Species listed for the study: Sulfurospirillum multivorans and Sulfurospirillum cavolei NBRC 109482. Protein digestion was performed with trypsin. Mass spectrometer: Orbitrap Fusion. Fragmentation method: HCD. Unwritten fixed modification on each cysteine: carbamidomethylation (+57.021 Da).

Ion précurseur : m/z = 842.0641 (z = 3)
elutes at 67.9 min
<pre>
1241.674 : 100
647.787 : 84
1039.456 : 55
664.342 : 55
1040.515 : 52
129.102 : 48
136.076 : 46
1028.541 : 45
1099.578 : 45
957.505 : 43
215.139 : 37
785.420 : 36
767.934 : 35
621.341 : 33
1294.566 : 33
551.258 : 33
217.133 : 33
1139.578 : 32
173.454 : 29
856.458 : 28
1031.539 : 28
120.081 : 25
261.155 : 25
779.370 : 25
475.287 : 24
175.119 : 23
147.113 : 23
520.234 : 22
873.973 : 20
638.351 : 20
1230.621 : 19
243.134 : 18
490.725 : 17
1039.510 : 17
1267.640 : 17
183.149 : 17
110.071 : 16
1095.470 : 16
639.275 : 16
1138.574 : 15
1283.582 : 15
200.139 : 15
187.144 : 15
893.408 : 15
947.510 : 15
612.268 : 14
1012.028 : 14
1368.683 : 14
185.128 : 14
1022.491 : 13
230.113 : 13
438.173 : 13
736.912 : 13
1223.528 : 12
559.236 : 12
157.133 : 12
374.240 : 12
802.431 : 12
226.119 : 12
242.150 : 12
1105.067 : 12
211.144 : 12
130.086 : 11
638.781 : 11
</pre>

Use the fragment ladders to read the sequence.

Neutral precursor mass: 2523.170 Da, from m/z 842.0641 at charge 3+.

y series read C-terminus first; origin at water plus a proton (19.018):
y1 147.113: +128.095 = K
y2 261.155: +114.042 = N
y3 374.240: +113.085 = L/I
y4 475.287: +101.047 = T
y5 638.351: +163.064 = Y
y6 785.420: +147.069 = F
y7 856.458: +71.038 = A
y8 957.505: +101.047 = T
y9 1028.541: +71.036 = A
y10 1099.578: +71.037 = A
y11 1230.621: +131.043 = M
Whole peptide (MH+) minus the last y ion: 1293.56 = a gap, not read here

Take a proton (1.007) as the start and read the b series from the N-terminus:
b? 438.173: +437.166 = a gap, not read here
b? 551.258: +113.085 = L/I
b? 664.342: +113.084 = L/I
b? 779.370: +115.028 = D
b? 893.408: +114.038 = N
b? 1095.470: +202.062 = perhaps A + M, or D + S (order unknown)
b? 1223.528: +128.058 = Q
b? 1294.566: +71.038 = A

That gives <437.166>LLDN<202.062>QAMAATAFYTLNK; these steps do not settle the rest. Read L as L or I.

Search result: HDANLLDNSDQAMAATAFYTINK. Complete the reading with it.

Gap 437.166 -> HDAN (437.166)
Gap 202.062 -> SD (202.059)
Whole peptide: calculated 2523.170 Da, measured 2523.170.

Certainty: 99%
Explained peaks:
  110.071 imm. H
  120.081 imm. F
  129.102 y1-H2O
  130.086 y1-NH3
  136.076 imm. Y
  147.113 y1
  187.144 int. TI-CO
  215.139 int. TI
  261.155 y2
  374.240 y3
  438.173 b4
  475.287 y4
  490.725 b9²⁺
  551.258 b5
  612.268 b11²⁺
  638.351 y5
  638.781 b12-H2O²⁺
  639.275 b12-NH3²⁺
  647.787 b12²⁺
  664.342 b6
  779.370 b7
  785.420 y6
  856.458 y7
  893.408 b8
  957.505 y8
  1028.541 y9
  1095.470 b10
  1099.578 y10
  1223.528 b11
  1230.621 y11
  1294.566 b12